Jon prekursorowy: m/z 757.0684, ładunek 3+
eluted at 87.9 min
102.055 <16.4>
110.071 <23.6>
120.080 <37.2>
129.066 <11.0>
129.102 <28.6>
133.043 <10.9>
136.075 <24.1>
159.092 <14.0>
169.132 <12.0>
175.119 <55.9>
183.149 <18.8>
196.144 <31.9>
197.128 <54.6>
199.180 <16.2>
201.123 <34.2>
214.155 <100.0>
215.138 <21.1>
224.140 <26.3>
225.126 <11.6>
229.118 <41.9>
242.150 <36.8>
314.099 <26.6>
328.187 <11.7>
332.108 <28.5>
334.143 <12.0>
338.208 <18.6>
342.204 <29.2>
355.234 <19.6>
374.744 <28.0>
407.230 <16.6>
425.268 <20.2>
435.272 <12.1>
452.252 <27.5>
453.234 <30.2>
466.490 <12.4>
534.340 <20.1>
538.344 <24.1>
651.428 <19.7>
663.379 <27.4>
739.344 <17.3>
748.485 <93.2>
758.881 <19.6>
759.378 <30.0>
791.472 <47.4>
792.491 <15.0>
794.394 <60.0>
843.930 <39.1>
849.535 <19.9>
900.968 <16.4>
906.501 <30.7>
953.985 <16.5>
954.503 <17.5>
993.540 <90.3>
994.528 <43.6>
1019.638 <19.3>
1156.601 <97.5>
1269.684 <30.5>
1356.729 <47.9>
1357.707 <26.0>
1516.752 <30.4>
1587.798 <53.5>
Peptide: QLLDIVAC[Carbamidomethyl]SLYSDKEVFIR
Match confidence: 99%
PTMs: carbamidomethylation on C8
Elemental formula: C102H165N25O31S
Calculated monoisotopic mass: 2268.1824 Da
Error: +0.4 ppm
Intensity explained: 62%
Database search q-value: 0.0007
Measured neutral mass: 2268.183 Da
What each peak is: 102.055 imm(E), 120.080 imm(F), 133.043 imm(C(cam)), 136.075 imm(Y), 175.119 y1, 201.123 int SL, 214.155 a2, 224.140 b2-H2O, 225.126 b2-NH3, 229.118 int LD, 242.150 b2, 328.187 int DIV, 338.208 b3-NH3, 342.204 int LLD, 355.234 b3, 435.272 y3, 452.252 b4-H2O, 453.234 b4-NH3, 534.340 y4, 663.379 y5, 758.881 y12^2, 759.378 y12^2 iso1, 791.472 y6, 794.394 y13^2, 843.930 y14^2, 906.501 y7, 993.540 y8, 1156.601 y9, 1269.684 y10, 1356.729 y11, 1516.752 y12, 1587.798 y13

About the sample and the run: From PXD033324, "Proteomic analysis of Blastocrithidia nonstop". Experimental condition: organism: Blastocrithidia nonstop; strain: p57; material: cells; extract: tryptic peptides (FASP). The peptides come from proteins digested with trypsin. For these measurements the instrument was LTQ Orbitrap Elite and fragmentation was done by HCD.